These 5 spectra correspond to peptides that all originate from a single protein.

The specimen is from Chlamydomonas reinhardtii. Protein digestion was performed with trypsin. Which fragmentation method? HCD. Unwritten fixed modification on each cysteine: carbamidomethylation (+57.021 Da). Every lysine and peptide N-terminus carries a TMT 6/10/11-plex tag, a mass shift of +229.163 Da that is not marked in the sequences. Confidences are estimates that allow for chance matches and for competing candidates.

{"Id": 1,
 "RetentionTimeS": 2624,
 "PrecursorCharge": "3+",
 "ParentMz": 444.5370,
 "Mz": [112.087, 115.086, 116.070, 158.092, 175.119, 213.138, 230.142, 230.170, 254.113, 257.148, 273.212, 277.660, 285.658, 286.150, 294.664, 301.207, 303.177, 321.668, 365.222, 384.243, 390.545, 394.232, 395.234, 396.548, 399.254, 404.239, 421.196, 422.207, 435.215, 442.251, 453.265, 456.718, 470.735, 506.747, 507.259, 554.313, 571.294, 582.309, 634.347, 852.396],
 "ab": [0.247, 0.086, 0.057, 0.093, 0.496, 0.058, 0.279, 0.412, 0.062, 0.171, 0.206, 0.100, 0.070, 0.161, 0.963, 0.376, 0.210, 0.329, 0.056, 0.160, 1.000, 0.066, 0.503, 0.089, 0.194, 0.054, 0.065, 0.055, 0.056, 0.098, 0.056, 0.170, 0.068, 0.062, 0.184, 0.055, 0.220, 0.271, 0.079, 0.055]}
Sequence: AM(ox)S(ph)EERQR
Probability: 99%
Alternatives: none found
Interpreted peaks:
Imm-R-NH3 112.087
y1-NH3 158.092
y1 175.119
y3++ 230.142
intact tag 230.170
a1 273.212
y4-H2O++ 285.658
y2-NH3 286.150
y4++ 294.664
b1 301.207
y2 303.177
b2-CH4SO 384.243
y3-NH3 442.251
y4-NH3 571.294

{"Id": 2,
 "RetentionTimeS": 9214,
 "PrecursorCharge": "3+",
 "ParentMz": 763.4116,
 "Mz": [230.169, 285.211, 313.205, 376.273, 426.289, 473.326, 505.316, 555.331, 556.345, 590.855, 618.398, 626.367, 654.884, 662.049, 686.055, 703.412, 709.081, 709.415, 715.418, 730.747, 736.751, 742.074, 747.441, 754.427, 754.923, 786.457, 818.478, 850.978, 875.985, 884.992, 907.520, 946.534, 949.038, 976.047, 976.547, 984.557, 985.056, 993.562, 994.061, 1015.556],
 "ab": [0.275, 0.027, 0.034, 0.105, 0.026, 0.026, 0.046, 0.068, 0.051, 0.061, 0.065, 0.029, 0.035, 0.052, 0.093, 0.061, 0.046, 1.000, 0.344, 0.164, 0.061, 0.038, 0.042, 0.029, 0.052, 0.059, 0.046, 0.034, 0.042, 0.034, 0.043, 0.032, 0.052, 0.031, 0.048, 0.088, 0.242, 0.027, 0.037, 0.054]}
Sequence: M(ox)LEAQKS(ph)QAELEK
Probability: 99%
Alternatives: none found
Interpreted peaks:
intact tag 230.169
y1 376.273
b2-CH4SO 426.289
y2 505.316
b3-CH4SO 555.331
y3 618.398
b4-CH4SO 626.367
p-H3PO4+++ 730.747
p-CH4SO+++ 742.074
y4 747.441
b5-CH4SO 754.427
y10-H3PO4++ 786.457
y5 818.478
y11-H3PO4++ 850.978
y12-H3PO4++ 907.520
y6 946.534
y7-H3PO4 1015.556

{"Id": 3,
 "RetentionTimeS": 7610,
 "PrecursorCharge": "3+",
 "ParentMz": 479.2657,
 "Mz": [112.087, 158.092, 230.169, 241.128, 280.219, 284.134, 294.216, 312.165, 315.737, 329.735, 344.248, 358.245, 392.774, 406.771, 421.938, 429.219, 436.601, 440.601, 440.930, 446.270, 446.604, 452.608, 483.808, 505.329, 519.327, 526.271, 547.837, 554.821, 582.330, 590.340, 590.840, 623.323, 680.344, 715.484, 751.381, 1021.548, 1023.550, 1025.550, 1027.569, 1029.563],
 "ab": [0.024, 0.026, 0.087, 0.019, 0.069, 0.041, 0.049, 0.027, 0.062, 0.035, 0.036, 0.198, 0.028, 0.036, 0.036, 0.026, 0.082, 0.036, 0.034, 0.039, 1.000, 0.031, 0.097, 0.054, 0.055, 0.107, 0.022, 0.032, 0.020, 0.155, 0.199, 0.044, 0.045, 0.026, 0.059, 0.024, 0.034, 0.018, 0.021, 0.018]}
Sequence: KAGPPGAGS(ph)R
Probability: 99%
Alternatives: none found
Interpreted peaks:
Imm-R-NH3 112.087
y1-NH3 158.092
intact tag 230.169
b1++ 294.216
y7-H3PO4++ 312.165
b2++ 329.735
b3++ 358.245
b4++ 406.771
y5-H3PO4 429.219
p-H3PO4+++ 446.604
b6++ 483.808
b7++ 519.327
y6-H3PO4 526.271
b8++ 547.837
y7-H3PO4 623.323
y8-H3PO4 680.344
b3 715.484
y9-H3PO4 751.381

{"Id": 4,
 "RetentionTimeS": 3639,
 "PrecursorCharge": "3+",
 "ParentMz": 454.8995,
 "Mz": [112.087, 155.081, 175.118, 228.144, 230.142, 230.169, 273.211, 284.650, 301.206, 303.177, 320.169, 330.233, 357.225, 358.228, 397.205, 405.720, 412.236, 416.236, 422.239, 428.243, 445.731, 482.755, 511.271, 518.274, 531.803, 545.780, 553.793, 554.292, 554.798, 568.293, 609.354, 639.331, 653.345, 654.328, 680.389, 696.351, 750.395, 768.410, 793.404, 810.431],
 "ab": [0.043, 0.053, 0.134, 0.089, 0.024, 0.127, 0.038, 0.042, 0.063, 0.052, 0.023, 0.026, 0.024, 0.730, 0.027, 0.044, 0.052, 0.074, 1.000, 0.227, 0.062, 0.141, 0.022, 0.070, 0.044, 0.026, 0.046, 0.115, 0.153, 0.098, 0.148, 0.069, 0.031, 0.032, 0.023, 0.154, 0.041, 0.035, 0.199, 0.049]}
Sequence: AGPPGAGS(ph)RGAR
Probability: 99%
Alternatives: none found
Interpreted peaks:
Imm-R-NH3 112.087
internal GP 155.081
y1 175.118
y2-H2O 228.144
y4++ 230.142
intact tag 230.169
a1 273.211
b1 301.206
y3 303.177
a2 330.233
b2 358.228
y9-H3PO4++ 405.720
p-H3PO4+++ 422.239
y11-H3PO4++ 482.755
b5 609.354
b6 680.389
y9-H3PO4 810.431

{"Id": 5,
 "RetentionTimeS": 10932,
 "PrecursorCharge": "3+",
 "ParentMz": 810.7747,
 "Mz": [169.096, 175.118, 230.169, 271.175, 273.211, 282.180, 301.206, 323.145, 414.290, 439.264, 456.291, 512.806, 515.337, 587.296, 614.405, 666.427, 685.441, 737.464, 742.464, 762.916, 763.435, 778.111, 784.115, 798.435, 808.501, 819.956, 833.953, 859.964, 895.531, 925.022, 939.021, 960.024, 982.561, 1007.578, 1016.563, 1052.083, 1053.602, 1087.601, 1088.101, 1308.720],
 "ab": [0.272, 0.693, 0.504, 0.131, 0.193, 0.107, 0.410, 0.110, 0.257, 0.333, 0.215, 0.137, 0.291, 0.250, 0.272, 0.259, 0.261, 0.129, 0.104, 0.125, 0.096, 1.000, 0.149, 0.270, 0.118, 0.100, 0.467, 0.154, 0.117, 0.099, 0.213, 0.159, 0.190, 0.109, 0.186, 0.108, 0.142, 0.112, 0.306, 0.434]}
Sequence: ALTVAGGS(ph)RPGTASSAAPLPAIR
Probability: 99%
Alternatives: none found
Interpreted peaks:
internal AP 169.096
y1 175.118
intact tag 230.169
y2-NH3 271.175
a1 273.211
internal APL 282.180
b1 301.206
b2 414.290
y4-NH3 439.264
y4 456.291
b9-H3PO4++ 512.806
b3 515.337
b4 614.405
y6 666.427
b5 685.441
y7 737.464
b6 742.464
b15-H3PO4++ 762.916
p-H3PO4+++ 778.111
b16-H3PO4++ 798.435
y8 808.501
b17-H3PO4++ 833.953
y19-H3PO4++ 859.964
y9 895.531
b19-H3PO4++ 939.021
y21-H3PO4++ 960.024
y10 982.561
y22-H3PO4++ 1016.563
y11 1053.602
y14 1308.720

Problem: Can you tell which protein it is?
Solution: WW domain-containing protein (CHLRE_06g278234v5, A0A2K3DP80).

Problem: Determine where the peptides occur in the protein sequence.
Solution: KAGPPGAGSR (422-431), AGPPGAGSRGAR (423-434), AMSEERQR (614-621), ALTVAGGSRPGTASSAAPLPAIR (631-653), MLEAQKSQAELEK (821-833).

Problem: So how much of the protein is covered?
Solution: 57 of the 1079 residues, or 5%.